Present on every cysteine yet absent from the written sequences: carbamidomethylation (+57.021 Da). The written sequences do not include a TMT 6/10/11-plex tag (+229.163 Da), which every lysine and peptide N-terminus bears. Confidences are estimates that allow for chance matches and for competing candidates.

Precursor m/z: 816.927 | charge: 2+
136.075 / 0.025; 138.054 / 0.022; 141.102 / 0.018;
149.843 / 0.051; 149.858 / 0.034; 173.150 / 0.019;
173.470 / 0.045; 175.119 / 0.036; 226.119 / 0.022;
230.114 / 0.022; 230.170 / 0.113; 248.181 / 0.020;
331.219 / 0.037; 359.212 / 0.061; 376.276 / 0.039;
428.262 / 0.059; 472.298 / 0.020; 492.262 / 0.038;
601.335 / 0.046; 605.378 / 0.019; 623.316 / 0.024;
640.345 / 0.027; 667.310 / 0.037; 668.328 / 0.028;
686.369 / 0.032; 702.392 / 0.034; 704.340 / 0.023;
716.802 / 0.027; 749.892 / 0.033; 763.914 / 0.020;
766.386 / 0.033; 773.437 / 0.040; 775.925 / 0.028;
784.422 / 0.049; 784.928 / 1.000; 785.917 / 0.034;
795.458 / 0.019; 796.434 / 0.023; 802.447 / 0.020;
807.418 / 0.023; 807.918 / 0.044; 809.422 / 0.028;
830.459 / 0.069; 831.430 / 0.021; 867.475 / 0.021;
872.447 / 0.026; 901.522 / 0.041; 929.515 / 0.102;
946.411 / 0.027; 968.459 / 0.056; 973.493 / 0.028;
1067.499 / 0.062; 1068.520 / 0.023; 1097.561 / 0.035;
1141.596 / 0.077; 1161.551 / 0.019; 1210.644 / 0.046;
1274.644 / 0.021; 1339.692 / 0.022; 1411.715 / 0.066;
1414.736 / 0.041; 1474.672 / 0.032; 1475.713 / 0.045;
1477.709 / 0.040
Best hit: ELETAGVPDM[Oxidation]LGR
Estimated probability: 99%
Competing matches: nothing close
Modified residues: oxidation on M10
Formula: C66[13C]4H118N17[15N]O24S
Calculated monoisotopic mass: 1631.8392 Da
Cleavages seen: 9 of 12
From protein: STAS domain-containing protein (CHLRE_10g457750v5, A0A2K3DBM3)
Residues: 650-662
Protein's organism: Chlamydomonas reinhardtii
Observed mass: 1631.839 Da
Residues whose order the peaks leave open: P8-D9, M10-G12
Labelled peaks:
175.119  y1
492.262  y4
704.340  y6
1161.551  y11
1274.644  y12
359.212  b1
472.298  b2
601.335  b3
702.392  b4
773.437  b5
830.459  b6
929.515  b7
1141.596  b9
428.262  y4-CH4SO
640.345  y6-CH4SO
796.434  y8-CH4SO
867.475  y9-CH4SO
1097.561  y11-CH4SO
1210.644  y12-CH4SO
331.219  a1
802.447  a6
901.522  a7
784.928  precursor-CH4SO²⁺
807.918  precursor-H2O²⁺
230.114  int TAG
230.170  whole tag

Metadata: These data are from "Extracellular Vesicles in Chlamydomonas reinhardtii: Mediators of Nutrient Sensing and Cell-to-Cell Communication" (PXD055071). The sample under study is from Chlamydomonas reinhardtii. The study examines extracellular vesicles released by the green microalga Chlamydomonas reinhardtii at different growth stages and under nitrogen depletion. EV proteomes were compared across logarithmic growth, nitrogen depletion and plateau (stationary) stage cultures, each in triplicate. The sample: material: extracellular vesicles from culture medium. For digestion, trypsin was used. Instrument: Orbitrap Fusion (fragmentation by HCD).